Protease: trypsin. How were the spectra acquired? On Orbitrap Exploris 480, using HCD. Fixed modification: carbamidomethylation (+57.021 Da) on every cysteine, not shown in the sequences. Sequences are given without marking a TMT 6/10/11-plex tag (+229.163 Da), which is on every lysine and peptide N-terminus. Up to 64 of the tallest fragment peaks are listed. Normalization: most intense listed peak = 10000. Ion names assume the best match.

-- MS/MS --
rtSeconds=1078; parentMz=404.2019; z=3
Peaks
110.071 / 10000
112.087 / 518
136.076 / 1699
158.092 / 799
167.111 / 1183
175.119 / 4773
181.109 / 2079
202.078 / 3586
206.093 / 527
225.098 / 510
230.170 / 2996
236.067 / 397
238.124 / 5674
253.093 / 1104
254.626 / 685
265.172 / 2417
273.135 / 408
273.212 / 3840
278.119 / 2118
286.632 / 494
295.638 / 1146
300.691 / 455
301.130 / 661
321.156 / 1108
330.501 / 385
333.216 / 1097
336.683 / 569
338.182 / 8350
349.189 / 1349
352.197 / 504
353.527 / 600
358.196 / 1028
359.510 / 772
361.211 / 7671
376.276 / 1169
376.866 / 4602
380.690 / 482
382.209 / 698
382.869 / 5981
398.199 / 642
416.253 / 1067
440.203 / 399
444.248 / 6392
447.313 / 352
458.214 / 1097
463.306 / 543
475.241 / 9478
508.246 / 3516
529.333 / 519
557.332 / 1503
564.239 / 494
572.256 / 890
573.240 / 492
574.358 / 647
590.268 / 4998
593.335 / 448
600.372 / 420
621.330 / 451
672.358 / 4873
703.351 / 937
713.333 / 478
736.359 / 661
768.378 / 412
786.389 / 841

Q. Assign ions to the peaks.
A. {"y1 +R": 175.119, "y2 +Y": 338.182, "y3 +H": 475.241, "y3++": 238.124, "y4 +D": 590.268, "y4++": 295.638, "y5 +L": 703.351, "b1 +M": 361.211, "b2 +M[+15.9949]": 508.246, "b3 +L": 621.330, "b4 +D": 736.359, "y1-NH3": 158.092, "y2-NH3": 321.156, "y3-NH3": 458.214, "y4-H2O": 572.256, "y4-NH3": 573.240, "y4-H2O++": 286.632, "y6-CH4SO": 786.389, "b2-CH4SO": 444.248, "b3-CH4SO": 557.332, "b4-CH4SO": 672.358, "a1": 333.216, "a3": 593.335, "precursor-CH4SO+++": 382.869, "precursor-H2O+++": 398.199, "internal-DH-CO": 225.098, "internal-DH": 253.093, "internal-HY-CO": 273.135, "internal-HY": 301.130, "imm(H)": 110.071, "imm(R-NH3)": 112.087, "imm(Y)": 136.076, "cleaved tag": 230.170}

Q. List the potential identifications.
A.
1) MM[+15.9949]LDHYR | near certain